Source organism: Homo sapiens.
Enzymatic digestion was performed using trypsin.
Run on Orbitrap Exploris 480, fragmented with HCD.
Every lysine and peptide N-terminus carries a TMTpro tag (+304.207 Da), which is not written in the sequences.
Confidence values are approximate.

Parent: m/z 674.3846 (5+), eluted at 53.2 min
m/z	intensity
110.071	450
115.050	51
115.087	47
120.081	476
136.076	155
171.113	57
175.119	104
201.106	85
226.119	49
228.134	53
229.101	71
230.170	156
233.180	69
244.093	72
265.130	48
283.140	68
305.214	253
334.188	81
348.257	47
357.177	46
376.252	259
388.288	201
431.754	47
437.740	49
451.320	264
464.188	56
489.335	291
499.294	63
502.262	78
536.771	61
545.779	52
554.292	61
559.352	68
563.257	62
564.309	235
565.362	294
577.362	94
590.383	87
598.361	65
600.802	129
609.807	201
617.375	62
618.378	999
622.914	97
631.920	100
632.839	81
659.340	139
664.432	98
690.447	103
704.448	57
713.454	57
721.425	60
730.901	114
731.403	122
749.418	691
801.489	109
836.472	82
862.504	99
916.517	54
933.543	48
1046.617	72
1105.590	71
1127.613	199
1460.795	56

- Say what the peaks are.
  451.320 y1 +K | 565.362 y2 +N | 664.432 y3 +V | 801.489 y4 +H | 916.517 y5 +D | 1127.613 y7 +PN | 564.309 y7++ | 632.839 y8++ +H | 1460.795 y10 +PV | 730.901 y10++ | 376.252 b1 +A | 489.335 b2 +I | 618.378 b3 +E | 749.418 b4 +M | 862.504 b5 +L | 1105.590 b8 +GGE | 731.403 b4-H2O | 348.257 a1 | 590.383 a3 | 721.425 a4 | 115.050 int. GG | 171.113 int. LG | 228.134 int. LGG | 244.093 int. GGE | 334.188 int. PVH | 357.177 int. LGGE | 464.188 int. HPND | 559.352 int. GSK-H2O | 563.257 int. PNDHV | 577.362 int. GSK | 690.447 int. LGSK | 110.071 imm. H | 305.214 whole tag

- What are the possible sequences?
  AIEMLGGELGSKIPVHPNDHVNK
Assignment confidence: 99%
Other contenders: none in contention

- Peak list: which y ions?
  y1, y2, y3, y4, y5, y7, y8 and y10.

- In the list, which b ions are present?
  b1, b2, b3, b4, b5 and b8.